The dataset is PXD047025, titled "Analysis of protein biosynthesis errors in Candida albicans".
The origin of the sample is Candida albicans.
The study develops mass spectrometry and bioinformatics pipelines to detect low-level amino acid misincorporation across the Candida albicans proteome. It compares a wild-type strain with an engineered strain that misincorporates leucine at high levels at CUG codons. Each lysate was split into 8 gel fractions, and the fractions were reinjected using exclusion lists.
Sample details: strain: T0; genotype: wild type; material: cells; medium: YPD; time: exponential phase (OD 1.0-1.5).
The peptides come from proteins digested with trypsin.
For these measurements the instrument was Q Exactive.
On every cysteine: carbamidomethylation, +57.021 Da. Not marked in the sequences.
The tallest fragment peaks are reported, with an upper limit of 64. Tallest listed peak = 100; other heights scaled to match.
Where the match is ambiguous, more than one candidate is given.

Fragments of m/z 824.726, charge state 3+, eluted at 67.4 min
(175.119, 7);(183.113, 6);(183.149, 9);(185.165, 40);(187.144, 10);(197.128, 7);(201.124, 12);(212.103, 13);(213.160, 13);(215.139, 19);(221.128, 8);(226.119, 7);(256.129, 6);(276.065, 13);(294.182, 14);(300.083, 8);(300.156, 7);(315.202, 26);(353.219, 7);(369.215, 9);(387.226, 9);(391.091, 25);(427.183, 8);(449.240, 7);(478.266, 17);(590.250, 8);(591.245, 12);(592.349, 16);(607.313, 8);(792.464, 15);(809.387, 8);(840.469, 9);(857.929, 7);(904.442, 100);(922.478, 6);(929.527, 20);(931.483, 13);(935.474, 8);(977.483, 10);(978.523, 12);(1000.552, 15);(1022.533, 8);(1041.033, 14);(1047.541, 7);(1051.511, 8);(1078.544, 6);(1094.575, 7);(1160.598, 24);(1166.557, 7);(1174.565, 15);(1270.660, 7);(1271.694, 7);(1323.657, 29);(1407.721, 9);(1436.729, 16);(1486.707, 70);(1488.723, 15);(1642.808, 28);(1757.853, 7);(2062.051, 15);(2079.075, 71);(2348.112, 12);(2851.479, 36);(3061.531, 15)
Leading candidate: IVDCDLNGVYYCAHTVGQIFK (prob. 0.99)
PTMs: only the fixed ones
Molecular formula: C110H166N28O33S2
Calculated monoisotopic mass: 2471.1614 Da
Bonds covered: 11 of 20
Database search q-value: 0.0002
Neutral mass: 2471.156 Da
Order not fixed by the main ion series: I1-V2, D3-D5, L6-N7, G8-V9, T15-V16, G17-I19, F20-K21
Peaks accounted for: 1486.707 -> y12, 185.165 -> a2, 1323.657 -> y11, 1642.808 -> y14, 391.091 -> DCD internal, 1160.598 -> y10, 929.527 -> y8, 592.349 -> y5, 1000.552 -> y9, 792.464 -> y7, 294.182 -> y2, 213.160 -> b2, 935.474 -> y16^2
Another precursor seems to contribute: ISSVLVNTAGYAENFPAEEYPAK, 3+, precursor 824.08. Ions: 201.124 -> b2, 315.202 -> y3, 387.226 -> b4, 478.266 -> y4, 607.313 -> y5, 904.442 -> y8, 1051.511 -> y9